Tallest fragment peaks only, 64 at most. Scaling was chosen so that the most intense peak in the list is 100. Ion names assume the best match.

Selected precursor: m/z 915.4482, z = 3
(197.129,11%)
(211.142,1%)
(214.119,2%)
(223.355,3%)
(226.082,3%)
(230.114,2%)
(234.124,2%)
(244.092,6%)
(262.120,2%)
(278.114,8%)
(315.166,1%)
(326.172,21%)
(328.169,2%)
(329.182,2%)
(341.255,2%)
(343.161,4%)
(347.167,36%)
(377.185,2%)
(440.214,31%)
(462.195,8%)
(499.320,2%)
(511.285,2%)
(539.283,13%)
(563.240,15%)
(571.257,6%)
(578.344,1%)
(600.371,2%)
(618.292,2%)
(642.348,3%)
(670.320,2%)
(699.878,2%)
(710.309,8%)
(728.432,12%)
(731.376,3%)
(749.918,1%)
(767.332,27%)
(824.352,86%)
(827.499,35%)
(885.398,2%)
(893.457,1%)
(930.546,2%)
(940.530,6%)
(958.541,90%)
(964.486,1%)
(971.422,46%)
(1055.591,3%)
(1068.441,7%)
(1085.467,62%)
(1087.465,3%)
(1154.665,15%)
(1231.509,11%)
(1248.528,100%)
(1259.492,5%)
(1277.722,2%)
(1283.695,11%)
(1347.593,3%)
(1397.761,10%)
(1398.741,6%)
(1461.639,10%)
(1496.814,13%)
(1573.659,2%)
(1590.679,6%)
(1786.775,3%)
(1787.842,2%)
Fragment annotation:
347.167 → y3
462.195 → y4
563.240 → y5
710.309 → y6
767.332 → y7
824.352 → y8
971.422 → y9
1085.467 → y10
1248.528 → y11
1347.593 → y12
1461.639 → y13
1590.679 → y14
341.255 → b3
499.320 → b5
600.371 → b6
728.432 → b7
827.499 → b8
958.541 → b9
1055.591 → b10
1154.665 → b11
1283.695 → b12
642.348 → b12(2+)
1397.761 → b13
1496.814 → b14
1068.441 → y10-NH3
1231.509 → y11-NH3
1573.659 → y14-NH3
885.398 → y16-NH3(2+)
211.142 → b2-NH3
940.530 → b9-H2O
930.546 → a9
197.129 → int. PV
214.119 → int. NV
226.082 → int. EN-H2O
230.114 → int. TQ
234.124 → int. NF-CO
244.092 → int. EN
262.120 → int. NF
278.114 → int. YN
326.172 → int. PVE
328.169 → int. VMP
329.182 → int. TQV
343.161 → int. VEN
377.185 → int. NVY
440.214 → int. PVEN
539.283 → int. PVENV
Sequences that fit:
- KVLGTTQVMPVENVYNFGGFTDGDR: 0.99
Molecular formula: C121H186N32O39S
Monoisotopic mass: 2743.3276 Da
Share of listed intensity explained: 94%
Bonds covered: 19 of 24
Protein: 6-hydroxymethyl-7,8-dihydropterin pyrophosphokinase (mptE, A0A060HSY3)
Order not fixed by the main ion series: K1-L3, G4-T5, G23-R25

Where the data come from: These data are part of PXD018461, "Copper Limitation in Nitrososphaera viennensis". The sample analysed here came from Nitrososphaera viennensis EN76. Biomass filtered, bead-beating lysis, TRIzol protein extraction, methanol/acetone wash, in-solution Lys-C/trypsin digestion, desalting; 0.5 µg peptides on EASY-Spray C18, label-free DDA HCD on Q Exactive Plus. Conditions of this sample: strain: EN76; material: cells; treatment: copper limitation (TETA chelator); time: 13 days; extract: TRIzol protein extract. The sample was digested using trypsin. The mass spectrometer was Q Exactive Plus. Processing: isotope clusters collapsed and converted to charge 1; other peaks left as measured.